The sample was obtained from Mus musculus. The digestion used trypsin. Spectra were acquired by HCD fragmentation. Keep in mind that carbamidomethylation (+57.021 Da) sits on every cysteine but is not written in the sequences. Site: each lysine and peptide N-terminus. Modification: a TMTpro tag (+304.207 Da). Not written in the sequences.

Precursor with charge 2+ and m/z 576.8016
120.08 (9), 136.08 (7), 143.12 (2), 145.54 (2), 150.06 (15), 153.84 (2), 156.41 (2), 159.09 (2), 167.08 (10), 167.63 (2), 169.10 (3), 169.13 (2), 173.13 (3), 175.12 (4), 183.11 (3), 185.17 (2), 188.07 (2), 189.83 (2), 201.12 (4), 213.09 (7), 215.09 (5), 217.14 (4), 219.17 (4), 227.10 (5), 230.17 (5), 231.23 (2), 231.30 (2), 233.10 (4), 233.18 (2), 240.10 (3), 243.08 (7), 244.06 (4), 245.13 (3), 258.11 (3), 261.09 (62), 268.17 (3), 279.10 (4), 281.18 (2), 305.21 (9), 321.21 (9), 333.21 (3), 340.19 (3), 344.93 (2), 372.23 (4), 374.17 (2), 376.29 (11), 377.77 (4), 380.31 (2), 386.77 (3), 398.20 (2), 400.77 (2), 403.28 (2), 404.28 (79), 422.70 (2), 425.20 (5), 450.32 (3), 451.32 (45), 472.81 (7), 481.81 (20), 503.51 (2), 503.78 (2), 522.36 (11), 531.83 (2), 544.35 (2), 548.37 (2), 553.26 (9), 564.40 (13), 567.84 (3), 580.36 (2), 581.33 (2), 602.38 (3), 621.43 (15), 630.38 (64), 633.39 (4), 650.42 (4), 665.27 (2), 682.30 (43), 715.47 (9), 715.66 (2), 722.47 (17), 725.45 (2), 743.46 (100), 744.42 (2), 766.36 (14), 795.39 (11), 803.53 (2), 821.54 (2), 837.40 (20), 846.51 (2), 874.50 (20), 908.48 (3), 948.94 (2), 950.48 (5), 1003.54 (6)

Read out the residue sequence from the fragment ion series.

The neutral mass calculated from the precursor m/z 576.8016 and charge 2+ is 1151.589 Da.

b series (read from the N-terminus; start 1.007, a proton):
b1 404.28: +403.27 = V with the terminal +304.21
b3 630.38: +226.10 = a mass that would fit E + P
b4 743.46: +113.08 = L/I
b5 874.50: +131.04 = M
b6 1003.54: +129.04 = E
The gap from the last b ion to the whole peptide (MH+, less water) is 131.05, which corresponds to M

Partial sequence: V(226.10 Da)LMEM. Leu and Ile weigh the same, so both are written L.

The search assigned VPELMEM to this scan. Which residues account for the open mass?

226.10: PE, 226.095 by calculation
The whole peptide comes to 1151.589 Da, against 1151.589 measured.

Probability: 90%
Peak assignments:
mz,ion
150.06,y1
217.14,int. LM-CO
227.10,int. PE
245.13,int. LM
261.09,y2-H2O
279.10,y2
305.21,whole tag
340.19,int. PEL
374.17,int. ELM
376.29,a1
404.28,b1
602.38,a3
630.38,b3
715.47,a4
725.45,b4-H2O
743.46,b4
846.51,a5
874.50,b5
1003.54,b6